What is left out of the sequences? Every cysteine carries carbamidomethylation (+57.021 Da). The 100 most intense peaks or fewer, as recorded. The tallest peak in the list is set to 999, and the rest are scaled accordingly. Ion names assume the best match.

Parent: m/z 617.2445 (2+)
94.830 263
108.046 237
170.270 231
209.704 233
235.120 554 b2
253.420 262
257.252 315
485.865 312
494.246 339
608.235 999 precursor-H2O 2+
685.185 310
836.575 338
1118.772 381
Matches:
1. HPGCDVCTCK: 60%
Precursor neutral mass: 1232.474 Da

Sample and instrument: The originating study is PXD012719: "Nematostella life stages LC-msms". Sample: Nematostella vectensis. Proteolysis was carried out with trypsin. What were the spectra measured on? Q Exactive. Where isotope peaks gave a fragment's charge, it was converted to its singly charged m/z.